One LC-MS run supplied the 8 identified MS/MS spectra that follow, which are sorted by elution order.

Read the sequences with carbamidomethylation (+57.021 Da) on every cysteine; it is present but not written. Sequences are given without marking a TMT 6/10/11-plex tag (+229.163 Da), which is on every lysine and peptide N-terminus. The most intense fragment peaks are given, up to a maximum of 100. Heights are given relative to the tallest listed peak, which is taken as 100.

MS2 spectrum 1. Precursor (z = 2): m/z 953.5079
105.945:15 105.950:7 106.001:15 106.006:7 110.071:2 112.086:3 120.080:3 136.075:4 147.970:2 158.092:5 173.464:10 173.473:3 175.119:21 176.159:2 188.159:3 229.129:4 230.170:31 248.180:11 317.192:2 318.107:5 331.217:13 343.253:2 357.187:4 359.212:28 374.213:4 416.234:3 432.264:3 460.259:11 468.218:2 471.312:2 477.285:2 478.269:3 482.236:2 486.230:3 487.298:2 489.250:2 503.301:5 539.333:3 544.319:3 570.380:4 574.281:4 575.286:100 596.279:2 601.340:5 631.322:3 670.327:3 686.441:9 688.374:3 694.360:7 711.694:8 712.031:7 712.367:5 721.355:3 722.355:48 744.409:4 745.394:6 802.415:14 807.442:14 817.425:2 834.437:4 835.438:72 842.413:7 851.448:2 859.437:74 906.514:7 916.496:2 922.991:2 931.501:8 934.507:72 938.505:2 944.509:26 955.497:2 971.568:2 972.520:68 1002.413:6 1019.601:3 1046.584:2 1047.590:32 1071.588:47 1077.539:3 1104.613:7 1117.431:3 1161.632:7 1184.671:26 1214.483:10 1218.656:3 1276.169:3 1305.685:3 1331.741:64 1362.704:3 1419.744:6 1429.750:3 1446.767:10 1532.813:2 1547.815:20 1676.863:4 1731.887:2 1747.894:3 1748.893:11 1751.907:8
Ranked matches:
1) ETDFLVIGGGSGGLGAAR - 0.90
Elemental formula: C80[13C]4H137N22[15N]O27
Matched intensity: 79%
Marked peaks: 175.119 (y1); 317.192 (y3); 374.213 (y4); 487.298 (y5); 544.319 (y6); 601.340 (y7); 688.374 (y8); 745.394 (y9); 802.415 (y10); 859.437 (y11); 972.520 (y12); 1071.588 (y13); 1184.671 (y14); 1331.741 (y15); 1446.767 (y16); 1547.815 (y17); 359.212 (b1); 460.259 (b2); 575.286 (b3); 722.355 (b4); 835.438 (b5); 934.507 (b6); 1047.590 (b7); 1104.613 (b8); 1161.632 (b9); 1218.656 (b10); 1305.685 (b11); 1362.704 (b12); 1532.813 (b14); 158.092 (y1-NH3); 229.129 (y2-NH3); 357.187 (y4-NH3); 842.413 (y11-NH3); 955.497 (y12-NH3); 1429.750 (y16-NH3); 817.425 (b5-H2O); 916.496 (b6-H2O); 331.217 (a1); 432.264 (a2); 694.360 (a4); 807.442 (a5); 906.514 (a6); 1019.601 (a7); 944.509 (parent-H2O²⁺); 112.086 (immonium R-NH3); 120.080 (immonium F); 230.170 (cleaved tag)

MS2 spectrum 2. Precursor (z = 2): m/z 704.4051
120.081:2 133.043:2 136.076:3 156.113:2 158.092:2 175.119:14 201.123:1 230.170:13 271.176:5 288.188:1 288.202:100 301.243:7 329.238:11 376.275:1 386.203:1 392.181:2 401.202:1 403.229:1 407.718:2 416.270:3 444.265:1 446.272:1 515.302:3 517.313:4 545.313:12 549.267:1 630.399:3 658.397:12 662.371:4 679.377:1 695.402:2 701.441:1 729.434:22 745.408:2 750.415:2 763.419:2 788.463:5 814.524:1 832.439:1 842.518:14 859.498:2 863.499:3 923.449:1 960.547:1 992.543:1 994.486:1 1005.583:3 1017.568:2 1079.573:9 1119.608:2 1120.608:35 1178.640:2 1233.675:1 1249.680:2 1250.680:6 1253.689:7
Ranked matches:
1) VSELALYDIR - 0.99
Elemental formula: C61[13C]4H107N14[15N]O19
Matched intensity: 84%
Marked peaks: 175.119 (y1); 288.202 (y2); 403.229 (y3); 679.377 (y5); 750.415 (y6); 863.499 (y7); 992.543 (y8); 1079.573 (y9); 329.238 (b1); 416.270 (b2); 545.313 (b3); 658.397 (b4); 729.434 (b5); 842.518 (b6); 1005.583 (b7); 1120.608 (b8); 158.092 (y1-NH3); 271.176 (y2-NH3); 386.203 (y3-NH3); 549.267 (y4-NH3); 301.243 (a1); 517.313 (a3); 630.399 (a4); 701.441 (a5); 814.524 (a6); 695.402 (parent-H2O²⁺); 392.181 (int LYD); 401.202 (int SELA); 136.076 (immonium Y); 230.170 (cleaved tag)

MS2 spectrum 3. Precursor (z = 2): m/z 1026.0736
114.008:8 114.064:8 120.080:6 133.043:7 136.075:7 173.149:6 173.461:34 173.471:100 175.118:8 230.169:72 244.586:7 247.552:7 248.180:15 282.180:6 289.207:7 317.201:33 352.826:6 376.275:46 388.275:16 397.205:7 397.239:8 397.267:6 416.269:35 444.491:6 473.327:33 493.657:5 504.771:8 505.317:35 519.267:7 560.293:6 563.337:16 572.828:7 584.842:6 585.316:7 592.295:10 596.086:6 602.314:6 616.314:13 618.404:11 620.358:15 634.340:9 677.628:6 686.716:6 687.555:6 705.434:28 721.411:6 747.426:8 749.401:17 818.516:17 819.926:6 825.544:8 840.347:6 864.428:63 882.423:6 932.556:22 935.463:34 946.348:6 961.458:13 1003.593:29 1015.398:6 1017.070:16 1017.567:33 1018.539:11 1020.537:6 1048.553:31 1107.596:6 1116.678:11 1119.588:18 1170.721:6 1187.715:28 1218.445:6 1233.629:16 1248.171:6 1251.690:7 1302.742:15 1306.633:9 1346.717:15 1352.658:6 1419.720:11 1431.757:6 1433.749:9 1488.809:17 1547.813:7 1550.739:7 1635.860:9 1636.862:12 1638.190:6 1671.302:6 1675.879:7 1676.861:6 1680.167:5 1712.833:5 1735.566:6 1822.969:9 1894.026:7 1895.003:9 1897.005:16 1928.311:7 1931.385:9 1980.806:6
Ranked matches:
1) SVFGEDALANLSIEK - 0.99
Elemental formula: C86[13C]8H153N19[15N]2O29
Matched intensity: 54%
Marked peaks: 376.275 (y1); 505.317 (y2); 618.404 (y3); 705.434 (y4); 818.516 (y5); 932.556 (y6); 1003.593 (y7); 1116.678 (y8); 1187.715 (y9); 1302.742 (y10); 1488.809 (y12); 1635.860 (y13); 317.201 (b1); 416.269 (b2); 563.337 (b3); 620.358 (b4); 749.401 (b5); 864.428 (b6); 935.463 (b7); 1048.553 (b8); 1119.588 (b9); 1233.629 (b10); 1346.717 (b11); 1433.749 (b12); 1675.879 (b14); 289.207 (a1); 388.275 (a2); 721.411 (a5); 1017.070 (parent-H2O²⁺); 1017.567 (parent-NH3²⁺); 120.080 (immonium F); 230.169 (cleaved tag); 1636.862 (y13 isotope)
Probable second peptide in the scan: SVSMLSNTTAIAEAWSR, charge 2, m/z 1027.03; its peaks: 175.118 (y1); 519.267 (y4); 634.340 (b4); 747.426 (b5); 1306.633 (y12); 1419.720 (y13)

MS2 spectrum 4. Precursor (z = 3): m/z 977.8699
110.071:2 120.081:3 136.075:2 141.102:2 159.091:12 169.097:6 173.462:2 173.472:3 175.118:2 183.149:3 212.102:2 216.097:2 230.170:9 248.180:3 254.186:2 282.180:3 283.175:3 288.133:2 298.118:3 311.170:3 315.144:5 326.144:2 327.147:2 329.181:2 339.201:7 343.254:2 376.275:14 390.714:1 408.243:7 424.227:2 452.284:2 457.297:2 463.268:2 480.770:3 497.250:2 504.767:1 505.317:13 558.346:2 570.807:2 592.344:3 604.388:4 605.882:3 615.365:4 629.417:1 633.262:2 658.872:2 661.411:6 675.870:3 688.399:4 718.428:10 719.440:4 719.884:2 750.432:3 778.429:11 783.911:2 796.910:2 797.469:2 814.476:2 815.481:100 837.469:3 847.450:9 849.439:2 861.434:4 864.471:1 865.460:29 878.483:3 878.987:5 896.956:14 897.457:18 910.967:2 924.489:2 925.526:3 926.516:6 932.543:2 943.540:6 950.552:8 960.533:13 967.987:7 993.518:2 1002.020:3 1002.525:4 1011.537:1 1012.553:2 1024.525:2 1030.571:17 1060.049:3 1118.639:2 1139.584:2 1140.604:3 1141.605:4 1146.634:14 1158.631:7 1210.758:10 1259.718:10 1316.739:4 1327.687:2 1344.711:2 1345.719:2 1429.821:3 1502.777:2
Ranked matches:
1) LNTGYSIPAIGLGTWQSQPGGVEK - 0.99
Elemental formula: C127[13C]8H213N31[15N]2O39
Matched intensity: 69%
Marked peaks: 376.275 (y1); 505.317 (y2); 604.388 (y3); 661.411 (y4); 718.428 (y5); 815.481 (y6); 408.243 (y6²⁺); 943.540 (y7); 1030.571 (y8); 1158.631 (y9); 1344.711 (y10); 1502.777 (y12); 343.254 (b1); 457.297 (b2); 558.346 (b3); 615.365 (b4); 778.429 (b5); 865.460 (b6); 1146.634 (b9); 1259.718 (b10); 1316.739 (b11); 1429.821 (b12); 797.469 (y6-H2O); 925.526 (y7-H2O); 926.516 (y7-NH3); 463.268 (y7-H2O²⁺); 1012.553 (y8-H2O); 1141.605 (y9-NH3); 1327.687 (y10-NH3); 847.450 (b6-H2O); 960.533 (b7-H2O); 750.432 (a5); 837.469 (a6); 1118.639 (a9); 141.102 (int PA-CO); 169.097 (int PA); 212.102 (int PGG); 216.097 (int NT); 282.180 (int IPA); 288.133 (int TW); 311.170 (int PGGV); 315.144 (int WQ); 329.181 (int GLGT); 339.201 (int PAIG); 452.284 (int PAIGL); 136.075 (immonium Y); 159.091 (immonium W); 230.170 (cleaved tag); 1345.719 (y10 isotope)

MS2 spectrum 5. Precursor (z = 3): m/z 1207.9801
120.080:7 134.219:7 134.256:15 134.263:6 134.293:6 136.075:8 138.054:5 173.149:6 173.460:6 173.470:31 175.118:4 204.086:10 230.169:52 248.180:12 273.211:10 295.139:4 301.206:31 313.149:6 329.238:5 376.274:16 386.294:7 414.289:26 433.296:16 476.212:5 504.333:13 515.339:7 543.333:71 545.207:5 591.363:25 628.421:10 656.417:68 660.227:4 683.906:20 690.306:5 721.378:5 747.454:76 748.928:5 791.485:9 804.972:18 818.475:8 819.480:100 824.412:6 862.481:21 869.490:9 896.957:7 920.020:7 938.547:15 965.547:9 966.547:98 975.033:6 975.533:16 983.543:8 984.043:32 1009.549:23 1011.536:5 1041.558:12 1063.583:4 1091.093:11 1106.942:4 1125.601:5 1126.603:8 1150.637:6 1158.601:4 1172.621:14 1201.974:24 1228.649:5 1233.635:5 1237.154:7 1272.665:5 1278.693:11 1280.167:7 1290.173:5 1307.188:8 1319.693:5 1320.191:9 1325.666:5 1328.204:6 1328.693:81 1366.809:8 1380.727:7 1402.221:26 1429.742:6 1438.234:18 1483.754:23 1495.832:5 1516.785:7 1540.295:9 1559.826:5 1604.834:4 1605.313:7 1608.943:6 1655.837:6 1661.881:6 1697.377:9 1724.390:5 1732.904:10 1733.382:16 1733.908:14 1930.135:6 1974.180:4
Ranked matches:
1) AIEIYFPSQYVDQTELEKFDGVSAGK - 0.99
Elemental formula: C158[13C]12H260N33[15N]3O50
Matched intensity: 78%
Marked peaks: 376.274 (y1); 433.296 (y2); 504.333 (y3); 591.363 (y4); 747.454 (y6); 862.481 (y7); 1009.549 (y8); 1366.809 (y9); 683.906 (y9²⁺); 1495.832 (y10); 1608.943 (y11); 804.972 (y11²⁺); 869.490 (y12²⁺); 920.020 (y13²⁺); 984.043 (y14²⁺); 1041.558 (y15²⁺); 1091.093 (y16²⁺); 1172.621 (y17²⁺); 1280.167 (y19²⁺); 1328.693 (y20²⁺); 1402.221 (y21²⁺); 1483.754 (y22²⁺); 1540.295 (y23²⁺); 1604.834 (y24²⁺); 301.206 (b1); 414.289 (b2); 543.333 (b3); 656.417 (b4); 819.480 (b5); 966.547 (b6); 1150.637 (b8); 1278.693 (b9); 1655.837 (b12); 1307.188 (b18²⁺); 1380.727 (b19²⁺); 1438.234 (b20²⁺); 975.033 (y14-H2O²⁺); 975.533 (y14-NH3²⁺); 1319.693 (y20-H2O²⁺); 1320.191 (y20-NH3²⁺); 1429.742 (b20-NH3²⁺); 273.211 (a1); 386.294 (a2); 515.339 (a3); 628.421 (a4); 791.485 (a5); 938.547 (a6); 1201.974 (parent-H2O³⁺); 295.139 (int PSQ-H2O); 313.149 (int PSQ); 476.212 (int PSQY); 690.306 (int PSQYVD); 120.080 (immonium F); 136.075 (immonium Y); 230.169 (cleaved tag)

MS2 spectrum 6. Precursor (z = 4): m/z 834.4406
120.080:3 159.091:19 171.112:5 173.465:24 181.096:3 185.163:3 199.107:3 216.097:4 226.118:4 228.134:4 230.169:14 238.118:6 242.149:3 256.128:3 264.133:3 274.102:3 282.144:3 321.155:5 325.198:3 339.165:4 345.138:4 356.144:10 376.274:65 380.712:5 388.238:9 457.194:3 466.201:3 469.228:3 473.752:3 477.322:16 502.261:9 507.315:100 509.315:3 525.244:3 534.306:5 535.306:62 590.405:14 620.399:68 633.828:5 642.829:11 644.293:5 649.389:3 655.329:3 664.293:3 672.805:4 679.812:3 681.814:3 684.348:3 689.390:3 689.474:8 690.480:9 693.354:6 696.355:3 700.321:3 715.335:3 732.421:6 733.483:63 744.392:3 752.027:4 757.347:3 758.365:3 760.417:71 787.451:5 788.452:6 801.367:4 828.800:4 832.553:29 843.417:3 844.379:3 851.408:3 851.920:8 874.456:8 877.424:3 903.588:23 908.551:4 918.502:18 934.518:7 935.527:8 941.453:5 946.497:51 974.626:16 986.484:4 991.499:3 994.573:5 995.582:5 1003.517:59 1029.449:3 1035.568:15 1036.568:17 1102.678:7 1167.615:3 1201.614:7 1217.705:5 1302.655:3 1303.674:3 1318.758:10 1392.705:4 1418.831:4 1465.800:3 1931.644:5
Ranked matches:
1) SAFPQWGPTTTGGNASQVTDGAAAVLLMK - 0.99
Elemental formula: C142[13C]8H238N36[15N]2O45S
Matched intensity: 68%
Marked peaks: 376.274 (y1); 507.315 (y2); 620.399 (y3); 733.483 (y4); 832.553 (y5); 903.588 (y6); 974.626 (y7); 1102.678 (y9); 1217.705 (y10); 1318.758 (y11); 388.238 (b2); 535.306 (b3); 760.417 (b5); 946.497 (b6); 1003.517 (b7); 1201.614 (b9); 1302.655 (b10); 986.484 (b7-NH3); 732.421 (a5); 918.502 (a6); 171.112 (int AV); 181.096 (int PT-H2O); 199.107 (int PT); 216.097 (int SQ); 226.118 (int PQ); 228.134 (int QV); 238.118 (int GPT-H2O); 242.149 (int AAV); 256.128 (int GPT); 274.102 (int TDG); 345.138 (int TDGA); 120.080 (immonium F); 159.091 (immonium W); 230.169 (cleaved tag)

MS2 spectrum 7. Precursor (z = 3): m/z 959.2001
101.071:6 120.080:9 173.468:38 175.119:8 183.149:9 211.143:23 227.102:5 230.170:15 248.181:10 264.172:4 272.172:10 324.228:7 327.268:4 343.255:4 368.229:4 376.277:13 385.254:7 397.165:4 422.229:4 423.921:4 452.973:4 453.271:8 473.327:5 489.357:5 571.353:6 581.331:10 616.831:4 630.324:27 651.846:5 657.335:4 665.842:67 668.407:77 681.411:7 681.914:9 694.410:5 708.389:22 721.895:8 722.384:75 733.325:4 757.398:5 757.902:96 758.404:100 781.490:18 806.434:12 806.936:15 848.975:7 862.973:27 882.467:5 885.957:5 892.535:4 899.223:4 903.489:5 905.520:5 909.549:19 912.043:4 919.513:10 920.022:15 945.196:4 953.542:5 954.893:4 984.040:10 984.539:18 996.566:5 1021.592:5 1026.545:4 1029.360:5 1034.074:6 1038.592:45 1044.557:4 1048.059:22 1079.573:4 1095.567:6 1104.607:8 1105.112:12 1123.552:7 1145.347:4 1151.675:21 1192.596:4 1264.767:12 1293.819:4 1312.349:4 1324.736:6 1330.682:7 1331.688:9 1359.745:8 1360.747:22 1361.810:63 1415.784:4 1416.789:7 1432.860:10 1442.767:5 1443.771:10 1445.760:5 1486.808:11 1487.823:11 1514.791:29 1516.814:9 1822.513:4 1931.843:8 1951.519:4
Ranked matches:
1) SSGRPESLSEALAPLIEQIPSVLPR - 0.90
Elemental formula: C124[13C]4H216N33[15N]O40
Matched intensity: 75%
Marked peaks: 175.119 (y1); 272.172 (y2); 385.254 (y3); 571.353 (y5); 668.407 (y6); 781.490 (y7); 909.549 (y8); 1038.592 (y9); 1151.675 (y10); 1264.767 (y11); 1361.810 (y12); 681.411 (y12²⁺); 1432.860 (y13); 422.229 (b6²⁺); 630.324 (b10²⁺); 1330.682 (b11); 665.842 (b11²⁺); 1443.771 (b12); 722.384 (b12²⁺); 1514.791 (b13); 757.902 (b13²⁺); 806.434 (b14²⁺); 862.973 (b15²⁺); 919.513 (b16²⁺); 984.040 (b17²⁺); 1048.059 (b18²⁺); 1104.607 (b19²⁺); 368.229 (y3-NH3); 1026.545 (b8-NH3); 657.335 (b11-NH3²⁺); 1486.808 (a13); 953.542 (parent-NH3³⁺); 183.149 (int PL-CO); 211.143 (int PL); 227.102 (int PE); 324.228 (int PLI); 453.271 (int PLIE); 581.331 (int PLIEQ); 694.410 (int PLIEQI); 101.071 (immonium Q); 230.170 (cleaved tag); 681.914 (y12²⁺ isotope); 758.404 (b13²⁺ isotope); 806.936 (b14²⁺ isotope); 920.022 (b16²⁺ isotope); 984.539 (b17²⁺ isotope); 1105.112 (b19²⁺ isotope); 1331.688 (b11 isotope); 1487.823 (a13 isotope)

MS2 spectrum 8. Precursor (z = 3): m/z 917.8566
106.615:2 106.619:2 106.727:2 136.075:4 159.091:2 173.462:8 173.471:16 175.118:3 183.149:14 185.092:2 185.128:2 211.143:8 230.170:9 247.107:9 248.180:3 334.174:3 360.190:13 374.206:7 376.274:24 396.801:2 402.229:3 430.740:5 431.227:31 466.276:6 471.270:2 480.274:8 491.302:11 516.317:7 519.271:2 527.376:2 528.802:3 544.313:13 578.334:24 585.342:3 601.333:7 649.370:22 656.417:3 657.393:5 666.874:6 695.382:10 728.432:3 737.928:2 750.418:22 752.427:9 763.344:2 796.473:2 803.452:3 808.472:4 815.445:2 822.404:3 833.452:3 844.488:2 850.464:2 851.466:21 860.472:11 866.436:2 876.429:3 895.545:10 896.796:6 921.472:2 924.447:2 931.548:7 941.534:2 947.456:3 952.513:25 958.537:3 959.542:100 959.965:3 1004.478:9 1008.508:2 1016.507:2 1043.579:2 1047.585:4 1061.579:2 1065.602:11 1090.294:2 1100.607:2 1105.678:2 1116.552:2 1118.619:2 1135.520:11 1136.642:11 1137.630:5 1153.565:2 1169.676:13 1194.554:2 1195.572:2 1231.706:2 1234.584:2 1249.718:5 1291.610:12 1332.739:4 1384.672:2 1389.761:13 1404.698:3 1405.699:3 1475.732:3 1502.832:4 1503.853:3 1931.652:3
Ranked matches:
1) LALEM[+15.9949]GVPIYGILALTTTASDK - 0.99
Elemental formula: C119[13C]8H213N25[15N]2O37S
Matched intensity: 64%
Marked peaks: 376.274 (y1); 491.302 (y2); 578.334 (y3); 649.370 (y4); 750.418 (y5); 851.466 (y6); 952.513 (y7); 1065.602 (y8); 1136.642 (y9); 1249.718 (y10); 527.376 (b3); 656.417 (b4); 803.452 (b5); 860.472 (b6); 959.542 (b7); 1169.676 (b9); 1332.739 (b10); 1389.761 (b11); 833.452 (y6-H2O); 1047.585 (y8-H2O); 1118.619 (y9-H2O); 1231.706 (y10-H2O); 796.473 (b6-CH4SO); 895.545 (b7-CH4SO); 941.534 (b7-H2O); 1105.678 (b9-CH4SO); 931.548 (a7); 183.149 (int PI-CO); 185.128 (int AL); 211.143 (int PI); 334.174 (int IYG); 374.206 (int PIY); 431.227 (int PIYG); 544.313 (int PIYGI); 657.393 (int PIYGIL); 136.075 (immonium Y); 230.170 (cleaved tag)

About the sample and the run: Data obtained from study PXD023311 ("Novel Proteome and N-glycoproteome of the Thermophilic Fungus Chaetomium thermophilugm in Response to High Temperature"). Organism: Thermochaetoides thermophila. For digestion, trypsin was used. Note that the data were acquired on Q Exactive Plus with HCD fragmentation.